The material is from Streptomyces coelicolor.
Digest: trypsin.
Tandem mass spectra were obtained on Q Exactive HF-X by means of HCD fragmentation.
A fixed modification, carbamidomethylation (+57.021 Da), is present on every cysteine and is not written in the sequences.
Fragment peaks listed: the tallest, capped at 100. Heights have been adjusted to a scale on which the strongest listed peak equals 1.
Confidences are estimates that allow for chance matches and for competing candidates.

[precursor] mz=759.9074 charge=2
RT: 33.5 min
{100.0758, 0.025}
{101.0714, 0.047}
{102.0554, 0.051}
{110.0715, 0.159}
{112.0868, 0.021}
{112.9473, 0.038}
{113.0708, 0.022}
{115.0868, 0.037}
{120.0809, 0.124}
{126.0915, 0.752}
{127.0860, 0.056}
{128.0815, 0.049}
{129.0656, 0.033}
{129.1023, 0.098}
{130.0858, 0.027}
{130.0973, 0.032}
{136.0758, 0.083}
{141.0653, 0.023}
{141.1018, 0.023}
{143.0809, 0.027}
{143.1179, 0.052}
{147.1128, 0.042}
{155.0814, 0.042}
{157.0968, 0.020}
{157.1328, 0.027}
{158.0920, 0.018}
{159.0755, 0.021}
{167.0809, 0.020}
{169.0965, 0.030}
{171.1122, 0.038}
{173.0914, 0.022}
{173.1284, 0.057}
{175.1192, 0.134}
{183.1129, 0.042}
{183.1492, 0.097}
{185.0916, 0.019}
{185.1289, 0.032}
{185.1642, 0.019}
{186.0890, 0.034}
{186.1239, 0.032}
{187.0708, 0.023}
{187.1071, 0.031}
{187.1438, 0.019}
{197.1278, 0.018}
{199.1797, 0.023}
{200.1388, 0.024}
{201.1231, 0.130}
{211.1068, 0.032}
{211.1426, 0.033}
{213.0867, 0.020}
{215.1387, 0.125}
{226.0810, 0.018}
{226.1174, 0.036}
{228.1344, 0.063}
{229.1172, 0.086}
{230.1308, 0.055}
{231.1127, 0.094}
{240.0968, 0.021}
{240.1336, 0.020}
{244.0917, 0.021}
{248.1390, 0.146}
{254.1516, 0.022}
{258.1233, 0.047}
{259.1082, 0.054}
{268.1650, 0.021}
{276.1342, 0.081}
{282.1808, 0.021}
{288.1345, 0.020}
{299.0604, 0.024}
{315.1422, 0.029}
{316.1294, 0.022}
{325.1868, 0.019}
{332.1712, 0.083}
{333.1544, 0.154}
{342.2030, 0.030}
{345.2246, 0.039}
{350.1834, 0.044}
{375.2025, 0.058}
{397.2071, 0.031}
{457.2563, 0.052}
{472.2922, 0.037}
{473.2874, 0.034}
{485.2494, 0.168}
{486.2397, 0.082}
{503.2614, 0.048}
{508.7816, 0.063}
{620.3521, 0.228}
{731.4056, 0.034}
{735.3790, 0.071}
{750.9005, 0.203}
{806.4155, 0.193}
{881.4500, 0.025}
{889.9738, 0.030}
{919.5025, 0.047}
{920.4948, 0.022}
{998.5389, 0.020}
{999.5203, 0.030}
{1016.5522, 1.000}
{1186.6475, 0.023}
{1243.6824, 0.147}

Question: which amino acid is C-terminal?
It is arginine (R).

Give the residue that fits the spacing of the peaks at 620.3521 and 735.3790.
gap=115.0269; residue=aspartate (D); residue mass=115.0269

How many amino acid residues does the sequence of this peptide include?
13 amino acid residues.

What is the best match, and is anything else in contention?
QFGK(ac)PIADFQGLR
ID confidence: almost certain

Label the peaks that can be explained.
175.1192 -> y1+, 345.2246 -> y3+, 473.2874 -> y4+, 620.3521 -> y5+, 735.3790 -> y6+, 806.4155 -> y7+, 919.5025 -> y8+, 1016.5522 -> y9+, 508.7816 -> y9++, 1243.6824 -> y11+, 276.1342 -> b2+, 333.1544 -> b3+, 503.2614 -> b4+, 158.0920 -> y1-NH3+, 998.5389 -> y9-H2O+, 999.5203 -> y9-NH3+, 258.1233 -> b2-H2O+, 259.1082 -> b2-NH3+, 315.1422 -> b3-H2O+, 316.1294 -> b3-NH3+, 485.2494 -> b4-H2O+, 486.2397 -> b4-NH3+, 881.4500 -> b8-H2O+, 101.0714 -> a1+, 248.1390 -> a2+, 750.9005 -> precursor-H2O++, 157.1328 -> internal IA-CO, 159.0755 -> internal AD-CO, 171.1122 -> internal GL, 183.1492 -> internal PI-CO, 185.1289 -> internal IA, 186.0890 -> internal QG, 187.0708 -> internal AD, 200.1388 -> internal GK(ac)-CO, 211.1426 -> internal PI, 228.1344 -> internal GK(ac), 268.1650 -> internal K(ac)P, 282.1808 -> internal PIA, 325.1868 -> internal GK(ac)P, 375.2025 -> internal FGK(ac), 397.2071 -> internal PIAD, 112.0868 -> imm. R-NH3, 120.0809 -> imm. F, 126.0915 -> imm. K(ac)-NH3, 143.1179 -> imm. K(ac)

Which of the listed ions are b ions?
b2, b3 and b4.